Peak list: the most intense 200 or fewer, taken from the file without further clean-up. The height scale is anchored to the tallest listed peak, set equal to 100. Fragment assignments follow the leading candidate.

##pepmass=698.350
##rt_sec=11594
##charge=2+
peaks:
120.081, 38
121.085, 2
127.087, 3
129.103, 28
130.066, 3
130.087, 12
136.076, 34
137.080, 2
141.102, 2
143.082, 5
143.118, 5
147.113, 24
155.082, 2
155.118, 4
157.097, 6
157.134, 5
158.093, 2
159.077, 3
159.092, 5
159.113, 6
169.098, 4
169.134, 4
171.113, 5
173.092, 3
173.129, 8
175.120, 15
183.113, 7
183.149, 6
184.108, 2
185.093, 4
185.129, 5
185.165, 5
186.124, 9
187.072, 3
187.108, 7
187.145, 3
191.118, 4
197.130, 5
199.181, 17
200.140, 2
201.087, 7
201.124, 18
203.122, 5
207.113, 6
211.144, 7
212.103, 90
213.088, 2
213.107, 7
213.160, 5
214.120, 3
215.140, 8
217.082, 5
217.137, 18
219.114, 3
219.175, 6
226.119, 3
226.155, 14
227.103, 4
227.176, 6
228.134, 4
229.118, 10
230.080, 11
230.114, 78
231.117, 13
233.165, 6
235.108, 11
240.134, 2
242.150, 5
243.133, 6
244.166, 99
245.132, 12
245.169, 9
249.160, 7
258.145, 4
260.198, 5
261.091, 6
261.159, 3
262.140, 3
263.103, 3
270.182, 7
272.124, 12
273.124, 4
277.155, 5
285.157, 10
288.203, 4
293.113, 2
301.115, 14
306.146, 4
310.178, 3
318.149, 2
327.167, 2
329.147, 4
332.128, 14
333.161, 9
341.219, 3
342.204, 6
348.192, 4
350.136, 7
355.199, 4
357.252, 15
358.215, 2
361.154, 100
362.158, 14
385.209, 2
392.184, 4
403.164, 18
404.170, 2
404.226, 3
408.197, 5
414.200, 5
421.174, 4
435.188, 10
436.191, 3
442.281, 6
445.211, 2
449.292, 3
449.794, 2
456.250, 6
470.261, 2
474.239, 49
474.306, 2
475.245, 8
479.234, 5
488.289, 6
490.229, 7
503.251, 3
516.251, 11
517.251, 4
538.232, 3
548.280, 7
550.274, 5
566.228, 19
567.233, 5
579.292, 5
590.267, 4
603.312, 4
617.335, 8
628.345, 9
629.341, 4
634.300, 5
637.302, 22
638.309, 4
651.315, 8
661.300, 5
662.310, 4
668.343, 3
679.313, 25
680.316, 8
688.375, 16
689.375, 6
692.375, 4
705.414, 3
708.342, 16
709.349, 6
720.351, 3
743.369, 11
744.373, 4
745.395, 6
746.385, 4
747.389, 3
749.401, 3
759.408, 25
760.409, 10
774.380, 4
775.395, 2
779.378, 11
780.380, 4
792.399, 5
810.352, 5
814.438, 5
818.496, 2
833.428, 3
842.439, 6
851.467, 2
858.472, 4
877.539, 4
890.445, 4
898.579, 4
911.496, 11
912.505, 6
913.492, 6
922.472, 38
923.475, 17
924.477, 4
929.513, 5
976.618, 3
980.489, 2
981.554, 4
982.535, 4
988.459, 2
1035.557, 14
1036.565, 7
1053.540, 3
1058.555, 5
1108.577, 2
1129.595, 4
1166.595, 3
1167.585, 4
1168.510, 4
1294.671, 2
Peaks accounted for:
mz,ion
147.113,y1
244.166,y2
357.252,y3
488.289,y4
617.335,y5
688.375,y6
759.408,y7
922.472,y8
1035.557,y9
1166.595,y10
230.114,b2
361.154,b3
474.239,b4
637.302,b5
708.342,b6
779.378,b7
129.103,y1-H2O
130.087,y1-NH3
226.155,y2-H2O
212.103,b2-H2O
333.161,a3
143.082,int. AA
173.092,int. AE-CO
183.149,int. IP-CO
201.087,int. AE
203.122,int. VM-CO
207.113,int. YA-CO
211.144,int. IP
217.137,int. ML-CO
231.117,int. VM
235.108,int. YA
245.132,int. ML
249.160,int. LY-CO
261.091,int. EM
272.124,int. AAE
277.155,int. LY
306.146,int. YAA
332.128,int. AEM
348.192,int. LYA
403.164,int. AAEM
408.197,int. MLY
435.188,int. YAAE
445.211,int. AEMI
479.234,int. MLYA
136.076,immonium Y
137.080,immonium Y M+1
213.107,b2-H2O M+1
245.169,y2 M+1
362.158,b3 M+1
404.170,int. AAEM M+1
436.191,int. YAAE M+1
475.245,b4 M+1
638.309,b5 M+1
689.375,y6 M+1
709.349,b6 M+1
760.409,y7 M+1
780.380,b7 M+1
923.475,y8 M+1
924.477,y8 M+2
1036.565,y9 M+1
Candidate: [+43.0058]-SVMLYAAEMIPK (high, 90%)
Elemental formula: C62H102N14O18S2 | Calculated mass: 1394.6938 Da | Protein match: Signal recognition particle 19 kDa protein (SRP19, P09132) | Position in protein: 103-114 | Protein's organism: Homo sapiens | Precursor neutral mass: 1394.685 Da

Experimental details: The sample material stems from Homo sapiens. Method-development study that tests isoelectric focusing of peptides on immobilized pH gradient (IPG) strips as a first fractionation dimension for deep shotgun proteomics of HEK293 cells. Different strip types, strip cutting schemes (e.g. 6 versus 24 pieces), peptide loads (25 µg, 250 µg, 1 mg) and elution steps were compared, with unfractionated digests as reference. Proteins were proteolysed with trypsin. Fragmented by HCD.